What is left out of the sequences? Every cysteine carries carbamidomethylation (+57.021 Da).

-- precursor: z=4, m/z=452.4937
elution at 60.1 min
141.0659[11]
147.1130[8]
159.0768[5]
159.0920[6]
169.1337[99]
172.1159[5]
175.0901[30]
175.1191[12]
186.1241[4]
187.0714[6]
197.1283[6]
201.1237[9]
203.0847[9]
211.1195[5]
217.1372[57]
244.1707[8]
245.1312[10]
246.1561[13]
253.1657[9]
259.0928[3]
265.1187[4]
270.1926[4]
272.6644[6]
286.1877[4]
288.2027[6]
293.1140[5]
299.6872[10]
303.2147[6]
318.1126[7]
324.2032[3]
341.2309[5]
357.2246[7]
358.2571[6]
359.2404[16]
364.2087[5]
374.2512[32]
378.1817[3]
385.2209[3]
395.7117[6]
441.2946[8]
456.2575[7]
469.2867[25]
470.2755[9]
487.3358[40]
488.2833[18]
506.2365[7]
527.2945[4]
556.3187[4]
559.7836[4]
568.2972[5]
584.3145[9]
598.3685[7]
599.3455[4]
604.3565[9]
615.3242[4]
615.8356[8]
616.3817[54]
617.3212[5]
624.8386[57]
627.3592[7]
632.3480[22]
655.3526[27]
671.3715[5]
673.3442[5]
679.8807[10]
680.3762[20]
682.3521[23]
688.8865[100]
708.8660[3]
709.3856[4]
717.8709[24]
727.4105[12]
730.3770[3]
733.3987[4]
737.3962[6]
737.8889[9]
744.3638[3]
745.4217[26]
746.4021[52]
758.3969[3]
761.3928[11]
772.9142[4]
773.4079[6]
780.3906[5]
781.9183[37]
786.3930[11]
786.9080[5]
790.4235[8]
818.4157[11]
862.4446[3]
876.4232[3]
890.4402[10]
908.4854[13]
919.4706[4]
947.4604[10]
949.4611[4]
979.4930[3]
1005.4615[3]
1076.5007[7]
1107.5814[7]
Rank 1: IMADIRAQYEELARK
Conf.: 0.99
Explained intensity: 55%; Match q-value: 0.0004; Stretches of unproven order: I1-M2, A7-Q8
Explained peaks: 147.1130 is y1+; 303.2147 is y2+; 374.2512 is y3+; 487.3358 is y4+; 244.1707 is y4++; 616.3817 is y5+; 745.4217 is y6+; 908.4854 is y7+; 1107.5814 is y9+; 632.3480 is y10++; 688.8865 is y11++; 746.4021 is y12++; 781.9183 is y13++; 245.1312 is b2+; 286.1877 is y2-NH3+; 357.2246 is y3-NH3+; 598.3685 is y5-H2O+; 299.6872 is y5-H2O++; 727.4105 is y6-H2O+; 364.2087 is y6-H2O++; 679.8807 is y11-H2O++; 680.3762 is y11-NH3++; 737.3962 is y12-H2O++; 737.8889 is y12-NH3++; 772.9142 is y13-H2O++; 773.4079 is y13-NH3++; 744.3638 is b13-NH3++; 217.1372 is a2+; 159.0768 is int. AD-CO; 175.0901 is int. MA-CO; 187.0714 is int. AD; 203.0847 is int. MA; 259.0928 is int. EE; 265.1187 is int. YE-CO; 270.1926 is int. IR; 293.1140 is int. YE; 318.1126 is int. MAD; 341.2309 is int. IRA; 385.2209 is int. DIR; 456.2575 is int. ADIR; 469.2867 is int. IRAQ; 470.2755 is int. ELAR

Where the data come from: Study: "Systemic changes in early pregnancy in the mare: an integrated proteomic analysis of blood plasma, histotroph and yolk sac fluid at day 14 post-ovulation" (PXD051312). Organism: Equus caballus. Digestion: trypsin. The fragmentation method was HCD.